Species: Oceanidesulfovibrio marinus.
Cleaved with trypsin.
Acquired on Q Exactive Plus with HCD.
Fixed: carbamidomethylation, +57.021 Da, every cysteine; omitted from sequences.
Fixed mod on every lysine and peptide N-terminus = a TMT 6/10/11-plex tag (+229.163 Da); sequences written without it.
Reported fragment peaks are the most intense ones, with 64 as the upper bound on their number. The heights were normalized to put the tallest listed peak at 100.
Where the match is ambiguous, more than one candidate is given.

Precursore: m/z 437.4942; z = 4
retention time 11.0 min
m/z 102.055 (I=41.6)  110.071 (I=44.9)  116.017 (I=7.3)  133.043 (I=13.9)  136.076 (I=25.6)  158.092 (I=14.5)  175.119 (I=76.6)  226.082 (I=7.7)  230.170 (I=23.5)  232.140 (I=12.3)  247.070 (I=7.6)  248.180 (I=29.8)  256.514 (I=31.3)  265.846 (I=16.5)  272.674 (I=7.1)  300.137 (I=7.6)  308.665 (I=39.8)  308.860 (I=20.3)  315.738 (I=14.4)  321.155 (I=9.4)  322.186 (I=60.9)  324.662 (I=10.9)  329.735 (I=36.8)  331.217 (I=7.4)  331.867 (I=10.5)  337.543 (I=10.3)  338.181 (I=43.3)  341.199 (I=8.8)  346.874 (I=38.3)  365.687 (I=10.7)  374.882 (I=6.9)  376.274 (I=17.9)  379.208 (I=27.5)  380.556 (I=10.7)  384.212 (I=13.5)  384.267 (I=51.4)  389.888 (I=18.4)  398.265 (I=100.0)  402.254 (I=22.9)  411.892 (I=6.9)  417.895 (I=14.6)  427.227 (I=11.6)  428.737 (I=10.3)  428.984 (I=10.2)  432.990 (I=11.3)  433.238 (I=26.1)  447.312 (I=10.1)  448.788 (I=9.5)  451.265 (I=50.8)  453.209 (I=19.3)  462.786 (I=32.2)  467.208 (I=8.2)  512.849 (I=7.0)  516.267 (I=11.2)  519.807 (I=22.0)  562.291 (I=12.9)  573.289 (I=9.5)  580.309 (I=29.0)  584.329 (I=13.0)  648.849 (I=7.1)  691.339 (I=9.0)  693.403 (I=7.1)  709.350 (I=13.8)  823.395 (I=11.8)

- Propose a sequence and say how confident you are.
  KAHENEELYR
Est. probability: 99%
Close rivals: none

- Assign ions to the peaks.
  102.055  imm E
110.071  imm H
136.076  imm Y
158.092  y(1)-NH3
175.119  y(1)
230.170  tag ion
265.846  b(3)+++
308.860  b(4)+++
321.155  y(2)-NH3
329.735  b(2)++
338.181  y(2)
346.874  b(5)+++
389.888  b(6)+++
398.265  b(3)++
432.990  parent-H2O++++
433.238  parent-NH3++++
451.265  y(3)
462.786  b(4)++
519.807  b(5)++
580.309  y(4)
584.329  b(6)++
648.849  b(7)++
691.339  y(5)-H2O
709.350  y(5)
823.395  y(6)

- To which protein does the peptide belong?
  Sensory/regulatory protein RpfC (DQK91_09540, A0A6P1ZGN2), residues 319 to 328 (shared; other genes: 1).

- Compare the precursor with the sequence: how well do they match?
  m/z (calc) = 437.4939; error = +0.6 ppm.

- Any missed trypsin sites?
  The count is 1, after K1.